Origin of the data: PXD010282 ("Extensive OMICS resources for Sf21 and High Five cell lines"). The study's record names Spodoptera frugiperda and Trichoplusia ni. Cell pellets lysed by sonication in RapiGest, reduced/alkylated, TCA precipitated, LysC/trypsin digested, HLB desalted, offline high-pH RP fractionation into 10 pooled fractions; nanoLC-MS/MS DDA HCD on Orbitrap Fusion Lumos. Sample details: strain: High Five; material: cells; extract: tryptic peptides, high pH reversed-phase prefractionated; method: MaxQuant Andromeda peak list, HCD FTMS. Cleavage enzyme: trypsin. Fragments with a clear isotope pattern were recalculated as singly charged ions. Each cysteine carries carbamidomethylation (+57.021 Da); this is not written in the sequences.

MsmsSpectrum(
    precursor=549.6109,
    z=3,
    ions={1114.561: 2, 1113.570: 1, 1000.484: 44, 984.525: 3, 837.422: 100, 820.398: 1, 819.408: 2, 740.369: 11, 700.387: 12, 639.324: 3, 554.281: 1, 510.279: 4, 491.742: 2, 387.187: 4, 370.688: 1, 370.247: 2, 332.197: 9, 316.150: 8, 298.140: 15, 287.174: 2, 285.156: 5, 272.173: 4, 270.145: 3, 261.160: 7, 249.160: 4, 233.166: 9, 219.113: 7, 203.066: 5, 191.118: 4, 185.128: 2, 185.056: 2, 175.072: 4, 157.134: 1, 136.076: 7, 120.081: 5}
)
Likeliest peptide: DSLAFIYPTETHPR
Confidence: 99%
Lower-ranked matches: none in contention
Chemical formula: C75H111N19O23; Share of listed intensity explained: 89%; Bond coverage: 10 of 13; Protein: Lysosomal-trafficking regulator (LOC113497450, A0A7E5VWT8); Residues whose order the peaks leave open: D1-S2, T11-H12, P13-R14
Annotated peaks:
m/z 120.081: imm F
m/z 136.076: imm Y
m/z 157.134: int. LA-28
m/z 175.072: a2
m/z 185.056: b2-18
m/z 185.128: int. LA
m/z 191.118: int. AF-28
m/z 203.066: b2
m/z 219.113: int. AF
m/z 233.166: int. FI-28
m/z 261.160: int. FI
m/z 272.173: y2
m/z 298.140: b3-18
m/z 316.150: b3
m/z 332.197: int. LAF
m/z 370.688: y6^2
m/z 387.187: b4
m/z 491.742: y8-18^2
m/z 510.279: y4
m/z 639.324: y5
m/z 740.369: y6
m/z 819.408: y7-18
m/z 820.398: y7-17
m/z 837.422: y7
m/z 1000.484: y8
m/z 1113.570: y9